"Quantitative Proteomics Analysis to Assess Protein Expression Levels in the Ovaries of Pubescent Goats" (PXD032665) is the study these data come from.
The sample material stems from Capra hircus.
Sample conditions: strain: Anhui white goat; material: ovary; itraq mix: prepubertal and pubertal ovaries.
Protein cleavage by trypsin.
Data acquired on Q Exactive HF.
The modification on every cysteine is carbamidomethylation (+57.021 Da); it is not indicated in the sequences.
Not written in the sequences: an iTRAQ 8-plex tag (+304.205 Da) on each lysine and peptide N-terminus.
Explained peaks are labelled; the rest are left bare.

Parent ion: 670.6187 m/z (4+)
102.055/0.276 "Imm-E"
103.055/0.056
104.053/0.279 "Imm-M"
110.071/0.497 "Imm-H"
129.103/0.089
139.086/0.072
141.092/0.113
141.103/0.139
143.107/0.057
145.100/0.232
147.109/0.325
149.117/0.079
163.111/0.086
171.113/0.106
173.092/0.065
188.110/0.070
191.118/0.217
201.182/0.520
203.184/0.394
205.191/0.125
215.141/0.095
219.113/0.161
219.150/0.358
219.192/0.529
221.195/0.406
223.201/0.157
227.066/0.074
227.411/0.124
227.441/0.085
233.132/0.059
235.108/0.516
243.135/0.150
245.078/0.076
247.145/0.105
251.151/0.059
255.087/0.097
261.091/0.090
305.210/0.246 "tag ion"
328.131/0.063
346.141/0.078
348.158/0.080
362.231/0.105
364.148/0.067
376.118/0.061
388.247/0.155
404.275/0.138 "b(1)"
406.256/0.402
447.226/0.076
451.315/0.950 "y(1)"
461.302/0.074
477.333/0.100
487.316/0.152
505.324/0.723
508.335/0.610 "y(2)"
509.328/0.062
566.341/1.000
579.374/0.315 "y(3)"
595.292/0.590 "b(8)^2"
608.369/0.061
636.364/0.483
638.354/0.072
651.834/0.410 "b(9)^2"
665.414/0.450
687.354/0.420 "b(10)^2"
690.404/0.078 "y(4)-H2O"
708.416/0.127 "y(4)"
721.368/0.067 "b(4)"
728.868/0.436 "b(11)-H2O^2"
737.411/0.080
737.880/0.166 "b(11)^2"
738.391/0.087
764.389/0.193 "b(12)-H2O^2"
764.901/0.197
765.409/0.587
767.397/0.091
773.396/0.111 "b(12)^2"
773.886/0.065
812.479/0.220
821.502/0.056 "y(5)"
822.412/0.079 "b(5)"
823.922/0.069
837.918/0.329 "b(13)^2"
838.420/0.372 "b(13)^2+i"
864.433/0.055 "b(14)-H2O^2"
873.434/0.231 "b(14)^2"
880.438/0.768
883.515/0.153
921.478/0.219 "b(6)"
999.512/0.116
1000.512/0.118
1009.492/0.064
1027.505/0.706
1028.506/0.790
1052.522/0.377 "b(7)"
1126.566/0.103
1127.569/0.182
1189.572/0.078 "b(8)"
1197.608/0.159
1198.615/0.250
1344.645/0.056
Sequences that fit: {"VSDDTVMHLATAEALLEAGK": 0.99}
Molecular formula: C102[13C]14H195N29[15N]2O38S; Calculated monoisotopic mass: 2678.4410 Da; Precursor mass error: +1.7 ppm; Source protein: ADP-ribosylhydrolase ARH1 (ADPRH, A0A8C2QRR1); Location: 86-105; Neutral mass: 2678.446 Da; Residues whose order the peaks leave open: S2-D4